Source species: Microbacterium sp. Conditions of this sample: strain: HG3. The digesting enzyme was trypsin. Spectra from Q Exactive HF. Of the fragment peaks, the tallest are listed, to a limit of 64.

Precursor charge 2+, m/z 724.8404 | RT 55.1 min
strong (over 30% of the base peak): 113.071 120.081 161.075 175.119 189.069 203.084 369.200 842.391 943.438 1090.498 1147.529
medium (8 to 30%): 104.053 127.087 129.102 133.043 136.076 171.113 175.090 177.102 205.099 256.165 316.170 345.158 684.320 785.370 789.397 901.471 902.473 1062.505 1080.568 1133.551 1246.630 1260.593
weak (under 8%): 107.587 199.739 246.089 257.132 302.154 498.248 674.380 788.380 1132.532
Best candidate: GMLGFTGTWEGHR
ID confidence: 99%
Mods: none | Monoisotopic mass: 1447.6667 Da | Mass error: -0.3 ppm | Explained intensity: 66% | Cleavages seen: 9 of 12 | Neutral mass: 1447.666 Da | Order not fixed by the main ion series: G1-M2, W9-E10, G11-H12
Peak labels: 943.438: y(8), 842.391: y(7), 1147.529: y(10), 189.069: b(2), 175.119: y(1), 161.075: a(2), 120.081: immonium F, 369.200: y(3), 1090.498: y(9), 684.320: y(5), 785.370: y(6), 171.113: internal LG, 205.099: internal GF, 177.102: internal GF-CO, 104.053: immonium M, 345.158: internal GTW, 302.154: b(3)